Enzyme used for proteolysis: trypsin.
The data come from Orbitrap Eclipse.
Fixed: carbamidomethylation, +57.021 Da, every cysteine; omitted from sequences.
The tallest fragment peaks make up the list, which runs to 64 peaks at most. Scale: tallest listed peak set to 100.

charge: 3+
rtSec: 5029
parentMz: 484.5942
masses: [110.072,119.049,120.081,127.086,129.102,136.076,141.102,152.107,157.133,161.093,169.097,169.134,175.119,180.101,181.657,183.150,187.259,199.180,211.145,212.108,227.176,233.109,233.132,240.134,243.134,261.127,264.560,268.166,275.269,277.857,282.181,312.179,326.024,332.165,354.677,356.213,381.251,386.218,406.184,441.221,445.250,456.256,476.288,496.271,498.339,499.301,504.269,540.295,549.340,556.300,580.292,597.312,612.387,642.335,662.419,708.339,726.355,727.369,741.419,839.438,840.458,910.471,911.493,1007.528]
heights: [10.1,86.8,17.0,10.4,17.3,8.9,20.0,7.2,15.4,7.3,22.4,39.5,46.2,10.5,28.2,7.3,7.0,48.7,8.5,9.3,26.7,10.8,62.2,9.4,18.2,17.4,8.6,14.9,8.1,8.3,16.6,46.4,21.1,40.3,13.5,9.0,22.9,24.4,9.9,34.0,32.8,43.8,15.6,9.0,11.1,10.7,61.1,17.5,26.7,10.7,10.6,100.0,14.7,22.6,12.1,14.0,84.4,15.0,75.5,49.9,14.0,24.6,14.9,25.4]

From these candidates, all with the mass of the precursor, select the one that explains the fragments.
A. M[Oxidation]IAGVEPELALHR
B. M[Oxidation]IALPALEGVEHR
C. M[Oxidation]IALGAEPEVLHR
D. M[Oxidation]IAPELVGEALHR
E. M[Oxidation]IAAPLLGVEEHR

B, which is M[Oxidation]IALPALEGVEHR. Matched b and y ions stand at 4 for A, 13 for B, 7 for C, 4 for D and 7 for E.

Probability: 99%
Assigned peaks: 110.072: immonium H; 141.102: internal-PA-28; 169.097: internal-PA; 175.119: y1; 183.150: internal-LP-28; 211.145: internal-LP; 212.108: y3-18^2+; 233.132: a2; 243.134: internal-LE; 261.127: b2; 268.166: b3-64; 282.181: internal-ALP; 312.179: y2; 332.165: b3; 354.677: y6-18^2+; 381.251: b4-64; 441.221: y3; 445.250: b4; 504.269: y9^2+; 540.295: y4; 549.340: b6-64; 580.292: y5-17; 597.312: y5; 708.339: y6-18; 726.355: y6; 839.438: y7; 910.471: y8; 1007.528: y9